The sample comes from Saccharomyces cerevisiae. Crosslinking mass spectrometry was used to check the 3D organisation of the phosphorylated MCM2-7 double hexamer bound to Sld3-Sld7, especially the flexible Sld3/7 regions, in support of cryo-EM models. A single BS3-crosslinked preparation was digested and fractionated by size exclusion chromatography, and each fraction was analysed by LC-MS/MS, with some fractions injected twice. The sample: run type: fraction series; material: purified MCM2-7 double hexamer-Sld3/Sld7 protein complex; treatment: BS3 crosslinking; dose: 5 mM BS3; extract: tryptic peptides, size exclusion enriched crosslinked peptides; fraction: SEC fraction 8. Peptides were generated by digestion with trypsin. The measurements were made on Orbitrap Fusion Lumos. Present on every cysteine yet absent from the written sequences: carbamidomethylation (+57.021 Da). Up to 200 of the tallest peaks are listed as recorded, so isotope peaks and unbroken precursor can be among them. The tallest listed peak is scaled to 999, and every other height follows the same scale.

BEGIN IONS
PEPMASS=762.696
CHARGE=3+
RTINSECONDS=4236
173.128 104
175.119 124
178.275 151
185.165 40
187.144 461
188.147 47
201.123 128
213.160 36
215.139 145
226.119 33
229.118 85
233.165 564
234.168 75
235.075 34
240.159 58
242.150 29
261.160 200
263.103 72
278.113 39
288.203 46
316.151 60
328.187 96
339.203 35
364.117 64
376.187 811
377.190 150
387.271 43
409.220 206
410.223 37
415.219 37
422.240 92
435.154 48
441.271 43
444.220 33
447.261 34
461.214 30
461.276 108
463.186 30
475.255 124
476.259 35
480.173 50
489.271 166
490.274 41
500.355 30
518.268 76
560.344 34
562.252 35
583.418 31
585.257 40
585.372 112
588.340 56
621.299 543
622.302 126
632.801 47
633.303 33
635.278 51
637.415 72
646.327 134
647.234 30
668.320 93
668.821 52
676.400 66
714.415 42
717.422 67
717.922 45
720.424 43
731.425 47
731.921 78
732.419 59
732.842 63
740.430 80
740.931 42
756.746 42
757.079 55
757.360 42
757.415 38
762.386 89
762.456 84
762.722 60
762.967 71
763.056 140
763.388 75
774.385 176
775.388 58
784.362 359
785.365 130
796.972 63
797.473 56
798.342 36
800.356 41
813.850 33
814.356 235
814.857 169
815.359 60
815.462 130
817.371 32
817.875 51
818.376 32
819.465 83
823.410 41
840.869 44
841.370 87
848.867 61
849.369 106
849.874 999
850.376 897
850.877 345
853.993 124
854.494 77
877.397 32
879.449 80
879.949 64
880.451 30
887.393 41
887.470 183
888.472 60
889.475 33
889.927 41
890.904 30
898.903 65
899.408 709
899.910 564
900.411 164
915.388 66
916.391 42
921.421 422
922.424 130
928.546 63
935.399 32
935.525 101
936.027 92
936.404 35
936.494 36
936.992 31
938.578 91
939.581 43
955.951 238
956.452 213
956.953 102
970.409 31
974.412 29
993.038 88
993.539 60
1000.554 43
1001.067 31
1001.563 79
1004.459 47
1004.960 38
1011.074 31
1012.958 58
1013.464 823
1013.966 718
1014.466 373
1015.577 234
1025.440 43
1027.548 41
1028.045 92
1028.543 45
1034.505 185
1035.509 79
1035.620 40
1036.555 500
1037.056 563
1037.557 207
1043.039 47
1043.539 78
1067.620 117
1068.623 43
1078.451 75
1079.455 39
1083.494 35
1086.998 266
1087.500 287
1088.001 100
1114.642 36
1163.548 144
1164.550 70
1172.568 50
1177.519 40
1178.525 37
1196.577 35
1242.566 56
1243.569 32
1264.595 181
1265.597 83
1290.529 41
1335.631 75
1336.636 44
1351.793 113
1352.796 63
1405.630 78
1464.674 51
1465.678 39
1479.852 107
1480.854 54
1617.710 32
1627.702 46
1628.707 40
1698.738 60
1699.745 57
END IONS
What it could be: {"IFDLVAM[Dioxidation]EATELHYPDYAR": "90%"}
Elemental formula: C103H152N24O33S | Monoisotopic mass: 2285.0674 Da | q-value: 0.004 | Residues the ladder does not order: P15-D16, Y17-A18
Interpreted peaks: y1 (175.119); LV-CO internal (185.165); DL-CO internal (201.123); LV internal (213.160); DL internal (229.118); a2 (233.165); a2 iso1 (234.168); AM[Dioxidation] internal (235.075); b2 (261.160); FD internal (263.103); DLV internal (328.187); AM[Dioxidation]E internal (364.117); b3 (376.187); b3 iso1 (377.190); y3 (409.220); y3 iso1 (410.223); ATEL internal (415.219); AM[Dioxidation]EA internal (435.154); y7 2+ (461.214); a4 (461.276); VAM[Dioxidation]E internal (463.186); FDLV internal (475.255); FDLV internal iso1 (476.259); b4 (489.271); b4 iso1 (490.274); a5 (560.344); b5 (588.340); y5 (621.299); y5 iso1 (622.302); y10 2+ (632.801); y10 2+ iso1 (633.303); y11 2+ (668.320); y11 2+ iso1 (668.821); y12 2+ (732.842); y6 (784.362); y6 iso1 (785.365); y13 2+ (814.356); y13 2+ iso1 (814.857); y13 2+ iso2 (815.359); y14-H2O 2+ (840.869); y14-H2O 2+ iso1 (841.370); y14 2+ (849.874); y14 2+ iso1 (850.376); y14 2+ iso2 (850.877); y15 2+ (899.408); y15 2+ iso1 (899.910); y15 2+ iso2 (900.411); y7 (921.421); y7 iso1 (922.424); y16 2+ (955.951); y16 2+ iso1 (956.452); y16 2+ iso2 (956.953); y17 2+ (1013.464); y17 2+ iso1 (1013.966); y17 2+ iso2 (1014.466); y8 (1034.505); y8 iso1 (1035.509); y18 2+ (1086.998); y18 2+ iso1 (1087.500); y18 2+ iso2 (1088.001); y9 (1163.548); y9 iso1 (1164.550); y10 (1264.595); y10 iso1 (1265.597); y11 (1335.631); y11 iso1 (1336.636); y12 (1464.674); y12 iso1 (1465.678); y13 (1627.702); y13 iso1 (1628.707); y14 (1698.738); y14 iso1 (1699.745)